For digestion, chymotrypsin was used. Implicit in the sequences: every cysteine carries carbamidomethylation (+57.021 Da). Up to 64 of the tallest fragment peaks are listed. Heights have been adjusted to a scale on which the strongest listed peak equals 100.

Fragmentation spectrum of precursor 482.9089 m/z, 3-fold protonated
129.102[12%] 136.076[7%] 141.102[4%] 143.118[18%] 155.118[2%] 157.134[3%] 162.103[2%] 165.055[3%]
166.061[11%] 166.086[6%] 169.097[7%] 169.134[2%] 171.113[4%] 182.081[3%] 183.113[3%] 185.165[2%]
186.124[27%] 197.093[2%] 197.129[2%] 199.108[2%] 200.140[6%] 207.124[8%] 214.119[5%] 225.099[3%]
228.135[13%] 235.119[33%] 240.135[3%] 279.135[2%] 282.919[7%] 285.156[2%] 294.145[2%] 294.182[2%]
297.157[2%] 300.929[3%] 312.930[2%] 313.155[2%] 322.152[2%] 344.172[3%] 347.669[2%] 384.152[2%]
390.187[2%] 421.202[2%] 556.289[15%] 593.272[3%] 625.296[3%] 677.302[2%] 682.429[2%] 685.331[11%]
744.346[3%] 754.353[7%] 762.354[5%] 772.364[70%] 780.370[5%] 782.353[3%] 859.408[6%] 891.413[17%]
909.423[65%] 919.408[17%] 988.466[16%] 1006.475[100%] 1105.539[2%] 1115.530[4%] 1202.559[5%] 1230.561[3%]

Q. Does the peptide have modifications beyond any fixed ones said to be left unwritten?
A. No reportable modification.

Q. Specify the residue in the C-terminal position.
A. That is phenylalanine (F).

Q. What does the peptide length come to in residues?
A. Length: 13 residues.

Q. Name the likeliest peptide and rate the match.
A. GGINVPHSESRFF
Conf.: 0.99

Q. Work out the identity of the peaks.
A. 166.086 -> y1, 313.155 -> y2, 556.289 -> y4, 685.331 -> y5, 772.364 -> y6, 909.423 -> y7, 1006.475 -> y8, 1105.539 -> y9, 228.135 -> b3, 754.353 -> y6-H2O, 891.413 -> y7-H2O, 988.466 -> y8-H2O, 1202.559 -> y10-NH3, 200.140 -> a3, 143.118 -> int(GI-CO), 169.134 -> int(VP-CO), 171.113 -> int(GI), 186.124 -> int(NV-CO), 197.129 -> int(VP), 207.124 -> int(PH-CO), 214.119 -> int(NV), 225.099 -> int(HS), 235.119 -> int(PH), 285.156 -> int(GIN), 322.152 -> int(PHS)

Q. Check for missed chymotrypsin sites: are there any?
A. The chain stayed uncut after F12, which makes 1.